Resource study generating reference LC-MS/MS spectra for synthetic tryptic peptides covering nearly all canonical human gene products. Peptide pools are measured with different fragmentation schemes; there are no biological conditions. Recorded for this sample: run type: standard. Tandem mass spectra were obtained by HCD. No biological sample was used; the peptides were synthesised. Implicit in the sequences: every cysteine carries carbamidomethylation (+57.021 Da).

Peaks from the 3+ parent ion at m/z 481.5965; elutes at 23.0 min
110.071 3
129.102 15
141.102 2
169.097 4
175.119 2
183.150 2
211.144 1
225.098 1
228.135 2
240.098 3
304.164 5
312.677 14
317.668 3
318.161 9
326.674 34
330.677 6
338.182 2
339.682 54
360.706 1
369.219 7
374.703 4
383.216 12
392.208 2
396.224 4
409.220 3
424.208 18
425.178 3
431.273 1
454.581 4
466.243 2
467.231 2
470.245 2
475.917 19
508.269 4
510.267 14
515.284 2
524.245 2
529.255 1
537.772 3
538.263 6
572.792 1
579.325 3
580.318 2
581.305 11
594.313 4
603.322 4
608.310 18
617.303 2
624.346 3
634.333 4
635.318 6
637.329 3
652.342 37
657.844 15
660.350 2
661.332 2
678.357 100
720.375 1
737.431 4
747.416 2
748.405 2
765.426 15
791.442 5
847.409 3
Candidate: KVAESHLPATFSR (99%)
Elemental formula: C64H103N19O19; Calculated monoisotopic mass: 1441.7678 Da; Precursor mass error: -0.1 ppm; Intensity explained: 78%; Order not fixed by the main ion series: F11-S12
Interpreted peaks:
| m/z | ion |
|---|---|
| 110.071 | imm. H |
| 141.102 | b3-H2O++ |
| 169.097 | internal-PA |
| 175.119 | y1 |
| 211.144 | b2-NH3 |
| 225.098 | internal-SH |
| 317.668 | b6-H2O++ |
| 318.161 | b6-NH3++ |
| 326.674 | b6++ |
| 330.677 | y6-H2O++ |
| 338.182 | internal-SHL |
| 339.682 | y6++ |
| 374.703 | b7-NH3++ |
| 383.216 | b7++ |
| 396.224 | y7++ |
| 409.220 | y3 |
| 425.178 | internal-AESH |
| 475.917 | precursor-NH3+++ |
| 508.269 | y9++ |
| 510.267 | y4 |
| 515.284 | b5 |
| 572.792 | y10++ |
| 581.305 | y5 |
| 608.310 | y11++ |
| 624.346 | a6 |
| 634.333 | b6-H2O |
| 635.318 | b6-NH3 |
| 652.342 | b6 |
| 657.844 | y12++ |
| 660.350 | y6-H2O |
| 661.332 | y6-NH3 |
| 678.357 | y6 |
| 737.431 | a7 |
| 747.416 | b7-H2O |
| 748.405 | b7-NH3 |
| 765.426 | b7 |
| 791.442 | y7 |